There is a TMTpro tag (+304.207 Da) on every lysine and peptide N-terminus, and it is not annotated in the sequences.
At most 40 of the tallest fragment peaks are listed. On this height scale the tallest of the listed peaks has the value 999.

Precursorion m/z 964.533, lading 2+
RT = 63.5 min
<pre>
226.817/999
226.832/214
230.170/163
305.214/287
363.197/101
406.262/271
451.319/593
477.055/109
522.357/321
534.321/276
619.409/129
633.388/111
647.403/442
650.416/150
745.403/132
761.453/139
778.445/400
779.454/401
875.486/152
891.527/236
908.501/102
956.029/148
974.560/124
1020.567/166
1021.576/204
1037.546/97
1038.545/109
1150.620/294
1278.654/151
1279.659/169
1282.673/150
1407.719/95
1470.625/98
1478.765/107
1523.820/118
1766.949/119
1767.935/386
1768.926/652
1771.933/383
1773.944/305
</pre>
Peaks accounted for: y1 451.319, b3 647.403, y4 779.454, b4 778.445, y2 522.357, y7 1150.620, whole tag 305.214, b2 534.321, b1 406.262, b5 891.527, b6 isotope 1021.576, b8 isotope 1279.659, b6 1020.567, b8 1278.654, y3 650.416, precursor-17^2+ 956.029, y4-18 761.453, a3 619.409, y3-17 633.388, y6 isotope 1038.545, y5 908.501, y6 1037.546
Plausible peptides:
#1 TQLMLEEEQAK, 0.99
Mods: only the fixed ones; Chemical formula: C71[13C]14H144N16[15N]4O27S; Matched intensity: 54%; Protein: Putative serine/threonine protein phosphatase (Bd2641, Q6MJX5); Position in protein: 174-184; Observed mass: 1927.051 Da; Residues whose order the peaks leave open: none

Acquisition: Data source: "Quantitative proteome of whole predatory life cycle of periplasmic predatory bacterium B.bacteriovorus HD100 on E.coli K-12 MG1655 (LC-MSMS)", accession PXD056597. In terms of species, the sample is from Bdellovibrio bacteriovorus HD100. The proteins had been digested by trypsin. The data come from Orbitrap Fusion Lumos.